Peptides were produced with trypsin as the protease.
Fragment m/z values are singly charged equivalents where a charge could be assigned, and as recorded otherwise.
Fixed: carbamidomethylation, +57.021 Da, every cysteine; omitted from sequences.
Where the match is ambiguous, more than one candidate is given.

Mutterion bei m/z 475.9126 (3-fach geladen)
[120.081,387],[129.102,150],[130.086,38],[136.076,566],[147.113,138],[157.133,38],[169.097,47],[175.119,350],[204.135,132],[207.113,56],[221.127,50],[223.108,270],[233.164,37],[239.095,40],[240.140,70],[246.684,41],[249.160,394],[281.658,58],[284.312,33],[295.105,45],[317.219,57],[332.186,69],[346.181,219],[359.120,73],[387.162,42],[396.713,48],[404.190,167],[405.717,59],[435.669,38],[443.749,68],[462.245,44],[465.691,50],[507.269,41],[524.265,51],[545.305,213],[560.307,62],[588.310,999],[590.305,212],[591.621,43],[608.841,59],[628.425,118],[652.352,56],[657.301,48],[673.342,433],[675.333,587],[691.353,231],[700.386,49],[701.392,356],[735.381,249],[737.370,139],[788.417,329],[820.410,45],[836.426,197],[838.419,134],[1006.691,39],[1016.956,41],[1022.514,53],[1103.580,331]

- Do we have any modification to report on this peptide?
  No modification to report.

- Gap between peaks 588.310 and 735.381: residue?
  For a gap of 147.071, the match is phenylalanine (F), with residue mass 147.068.

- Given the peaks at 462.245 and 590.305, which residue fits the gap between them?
  gap=128.060; residue=glutamine (Q); residue mass=128.059

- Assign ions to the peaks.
  y1 +R (175.119); y3 +ND (404.190); y5 +LA (588.310); y6 +F (735.381); y7 +T (836.426); b2 +PA (169.097); b5 +VHG (462.245); b6 +Q (590.305); b7 +T (691.353); b7++ (346.181); b8 +F (838.419); y3-NH3 (387.162); b7-H2O (673.342); b8-H2O (820.410); immonium F (120.081)

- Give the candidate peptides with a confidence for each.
  PAVHGQTFLANDR
Probability: 99%
Other candidates: none close

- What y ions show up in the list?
  y1, y3, y5, y6 and y7.

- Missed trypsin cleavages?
  None present.